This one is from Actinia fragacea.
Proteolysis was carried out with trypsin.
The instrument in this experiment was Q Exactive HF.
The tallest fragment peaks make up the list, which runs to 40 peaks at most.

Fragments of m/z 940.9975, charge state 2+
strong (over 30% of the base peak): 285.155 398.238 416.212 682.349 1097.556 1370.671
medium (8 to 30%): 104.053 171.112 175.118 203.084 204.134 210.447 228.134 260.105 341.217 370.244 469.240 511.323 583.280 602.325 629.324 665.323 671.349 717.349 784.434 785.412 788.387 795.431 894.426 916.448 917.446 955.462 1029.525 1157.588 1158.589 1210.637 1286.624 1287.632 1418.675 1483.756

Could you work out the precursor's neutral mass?
Take the m/z, subtract 1.00728, multiply what remains by 2, and you get 1879.980 Da.

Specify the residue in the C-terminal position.
Lysine [K].

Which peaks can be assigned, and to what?
171.11 is b2 | 204.13 is y2 | 228.13 is internal NL | 285.16 is b3 | 341.22 is internal NLI | 370.24 is a4 | 398.24 is b4 | 416.21 is y4 | 469.24 is internal PSQGV | 511.32 is b5 | 583.28 is internal PSQGVN | 629.32 is y6 | 671.35 is b6 | 784.43 is b7 | 785.41 is y8 | 1097.56 is y11 | 1210.64 is y12 | 1370.67 is y13 | 1483.76 is y14

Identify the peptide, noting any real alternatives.
1. AVNLIC[Carbamidomethyl]LPSQGVNVPDGK - 0.99
Further peaks fit a co-eluting peptide: AMMQMEQLQADLNAER (2+, m/z 939.93): 175.12 is y1 | 203.08 is b2 | 602.33 is y5 | 717.35 is y6 | 788.39 is y7 | 916.45 is y8 | 1029.53 is y9 | 1157.59 is y10 | 1286.62 is y11